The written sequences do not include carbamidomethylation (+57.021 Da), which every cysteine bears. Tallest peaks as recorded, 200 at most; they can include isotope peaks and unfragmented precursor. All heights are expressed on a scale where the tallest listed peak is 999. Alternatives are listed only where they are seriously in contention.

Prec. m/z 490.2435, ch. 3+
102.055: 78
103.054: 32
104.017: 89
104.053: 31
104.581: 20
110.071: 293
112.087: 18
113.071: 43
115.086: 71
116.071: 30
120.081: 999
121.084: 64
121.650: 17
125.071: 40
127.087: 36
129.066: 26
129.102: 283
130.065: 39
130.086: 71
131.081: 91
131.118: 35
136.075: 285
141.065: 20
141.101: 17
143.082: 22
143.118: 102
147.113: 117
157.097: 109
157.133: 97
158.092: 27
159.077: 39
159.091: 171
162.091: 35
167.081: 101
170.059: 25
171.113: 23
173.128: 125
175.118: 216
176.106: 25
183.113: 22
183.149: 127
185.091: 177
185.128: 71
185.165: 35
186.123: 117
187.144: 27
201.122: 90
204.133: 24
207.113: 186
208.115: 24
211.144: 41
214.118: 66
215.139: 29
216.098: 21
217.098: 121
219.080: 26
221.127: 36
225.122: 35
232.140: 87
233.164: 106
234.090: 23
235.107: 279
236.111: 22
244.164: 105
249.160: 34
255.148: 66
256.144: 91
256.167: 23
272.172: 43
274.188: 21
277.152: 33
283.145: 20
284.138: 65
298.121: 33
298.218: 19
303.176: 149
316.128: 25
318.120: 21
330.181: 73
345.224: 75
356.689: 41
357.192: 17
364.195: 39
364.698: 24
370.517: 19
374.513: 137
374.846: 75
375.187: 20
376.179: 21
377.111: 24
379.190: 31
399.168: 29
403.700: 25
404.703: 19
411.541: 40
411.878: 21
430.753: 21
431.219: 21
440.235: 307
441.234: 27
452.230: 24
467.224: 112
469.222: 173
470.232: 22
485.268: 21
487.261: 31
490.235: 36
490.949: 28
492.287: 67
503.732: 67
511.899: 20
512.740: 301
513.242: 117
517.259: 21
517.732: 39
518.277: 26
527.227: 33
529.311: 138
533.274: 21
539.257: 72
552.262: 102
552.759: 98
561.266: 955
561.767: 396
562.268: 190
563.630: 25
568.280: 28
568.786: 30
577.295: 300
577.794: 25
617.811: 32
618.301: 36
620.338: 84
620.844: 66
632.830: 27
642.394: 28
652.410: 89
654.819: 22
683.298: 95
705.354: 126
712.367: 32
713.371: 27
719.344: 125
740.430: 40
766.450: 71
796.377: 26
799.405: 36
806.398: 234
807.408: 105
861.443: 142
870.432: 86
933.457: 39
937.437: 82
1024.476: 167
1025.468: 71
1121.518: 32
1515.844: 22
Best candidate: FSIPSMTQHHAGR 99%
Modified residues: none; Elemental formula: C63H97N21O18S; Calculated mass: 1467.7041 Da; Precursor mass error: +3.1 ppm; Backbone bonds with an ion: 11 of 12; Protein match: Leukocyte immunoglobulin-like receptor subfamily A member 6 (LILRA6, Q6PI73); Species: Homo sapiens; Observed mass: 1467.709 Da; Order not fixed by the main ion series: F1-S2
What each peak is:
* 104.053 = immonium M
* 110.071 = immonium H
* 112.087 = immonium R-NH3
* 120.081 = immonium F
* 121.084 = immonium F M+1
* 129.066 = int. AG
* 157.097 = int. PS-CO
* 158.092 = y1-NH3
* 167.081 = int. PS-H2O
* 173.128 = int. SI-CO
* 175.118 = y1
* 183.113 = int. SI-H2O
* 183.149 = int. IP-CO
* 185.091 = int. PS
* 201.122 = int. SI
* 207.113 = a2
* 208.115 = a2 M+1
* 211.144 = int. IP
* 217.098 = b2-H2O
* 219.080 = int. SM
* 232.140 = y2
* 235.107 = b2
* 236.111 = b2 M+1
* 303.176 = y3
* 330.181 = b3-H2O
* 374.513 = y10 3+
* 374.846 = y10 3+ M+1
* 403.700 = y7 2+
* 440.235 = y4
* 441.234 = y4 M+1
* 469.222 = y8 2+
* 503.732 = y9-H2O 2+
* 512.740 = y9 2+
* 513.242 = y9 2+ M+1
* 552.262 = y10-H2O 2+
* 552.759 = y10-H2O 2+ M+1
* 561.266 = y10 2+
* 561.767 = y10 2+ M+1
* 562.268 = y10 2+ M+2
* 577.295 = y5
* 617.811 = y11 2+
* 705.354 = y6
* 806.398 = y7
* 807.408 = y7 M+1
* 937.437 = y8
* 1024.476 = y9
* 1121.518 = y10

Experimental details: Sampled organism(s): Homo sapiens. The study asks which proteins human primary monocyte-derived macrophages secrete in extracellular vesicles during influenza A virus infection. Vesicles were isolated from macrophage culture supernatants and analysed by LC-MS/MS. Conditions of this sample: material: extracellular vesicles from monocyte-derived macrophages. The protease used was trypsin. Fragment ions were generated by HCD.